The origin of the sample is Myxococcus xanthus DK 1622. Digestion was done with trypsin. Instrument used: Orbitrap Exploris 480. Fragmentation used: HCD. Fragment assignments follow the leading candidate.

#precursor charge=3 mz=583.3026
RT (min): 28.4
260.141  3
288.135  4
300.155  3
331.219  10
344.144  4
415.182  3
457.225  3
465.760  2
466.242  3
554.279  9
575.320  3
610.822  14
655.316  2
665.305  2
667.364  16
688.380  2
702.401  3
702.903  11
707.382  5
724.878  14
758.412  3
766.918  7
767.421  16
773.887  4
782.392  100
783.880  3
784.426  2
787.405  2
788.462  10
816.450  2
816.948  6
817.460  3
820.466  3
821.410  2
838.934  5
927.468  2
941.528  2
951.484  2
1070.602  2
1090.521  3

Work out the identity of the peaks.
331.219 = y(2) +RR | 554.279 = y(8)^2+ | 610.822 = y(9)^2+ +I | 667.364 = y(10)^2+ +I | 724.878 = y(11)^2+ +D | 782.392 = y(12)^2+ +D | 838.934 = y(13)^2+ +I | 300.155 = b(3) +AID | 415.182 = b(4) +D | 927.468 = y(7)-NH3 | 1090.521 = y(8)-NH3 | 344.144 = int(IDD)

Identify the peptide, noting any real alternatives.
AIDDIIYQEIQDRR 99%

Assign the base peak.
m/z: 782.392 | Ion: y(12)^2+ | Description: the last 12 residues (DDIIYQEIQDRR), charge 2+